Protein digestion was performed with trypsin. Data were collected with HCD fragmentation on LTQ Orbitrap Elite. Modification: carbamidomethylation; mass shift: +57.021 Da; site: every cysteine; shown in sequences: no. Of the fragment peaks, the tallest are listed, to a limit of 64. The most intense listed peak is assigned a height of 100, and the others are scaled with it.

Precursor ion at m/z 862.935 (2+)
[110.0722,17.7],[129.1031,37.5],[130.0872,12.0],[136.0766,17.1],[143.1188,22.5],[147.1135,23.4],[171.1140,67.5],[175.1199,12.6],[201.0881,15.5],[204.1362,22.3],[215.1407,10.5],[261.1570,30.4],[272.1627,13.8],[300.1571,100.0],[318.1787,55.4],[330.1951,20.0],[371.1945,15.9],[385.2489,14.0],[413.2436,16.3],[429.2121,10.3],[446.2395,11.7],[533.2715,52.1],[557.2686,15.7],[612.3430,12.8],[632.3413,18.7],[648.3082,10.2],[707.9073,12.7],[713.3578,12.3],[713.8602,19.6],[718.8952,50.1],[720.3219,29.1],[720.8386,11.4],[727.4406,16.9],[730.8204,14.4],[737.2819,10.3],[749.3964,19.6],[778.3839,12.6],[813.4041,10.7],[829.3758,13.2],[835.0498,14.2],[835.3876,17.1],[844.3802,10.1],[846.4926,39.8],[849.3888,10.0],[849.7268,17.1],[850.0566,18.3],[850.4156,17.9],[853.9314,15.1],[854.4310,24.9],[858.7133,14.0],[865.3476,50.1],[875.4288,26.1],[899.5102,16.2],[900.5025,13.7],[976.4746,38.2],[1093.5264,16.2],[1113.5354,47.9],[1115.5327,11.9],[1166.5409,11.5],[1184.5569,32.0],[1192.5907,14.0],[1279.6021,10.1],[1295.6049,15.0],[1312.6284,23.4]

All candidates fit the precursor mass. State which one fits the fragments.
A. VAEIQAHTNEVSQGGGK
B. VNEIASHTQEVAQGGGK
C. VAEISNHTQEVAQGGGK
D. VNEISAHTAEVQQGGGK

A, VAEIQAHTNEVSQGGGK.

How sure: 0.99
Peak identities: H immonium 110.0722; y1-H2O 129.1031; y1-NH3 130.0872; a2 143.1188; y1 147.1135; b2 171.1140; AE internal 201.0881; y2 204.1362; y3 261.1570; a3 272.1627; b3 300.1571; y4 318.1787; EIQ internal 371.1945; a4 385.2489; b4 413.2436; y5-NH3 429.2121; y5 446.2395; y6 533.2715; y11 2+ 557.2686; b6 612.3430; y7 632.3413; y13-NH3 2+ 648.3082; y14 2+ 713.3578; y14 2+ 13C 713.8602; b7 749.3964; y16 2+ 813.4041; prec-H2O 2+ 853.9314; prec-NH3 2+ 854.4310; y9 875.4288; y10 976.4746; b10 1093.5264; y11 1113.5354; y12 1184.5569; b11 1192.5907; y13-NH3 1295.6049; y13 1312.6284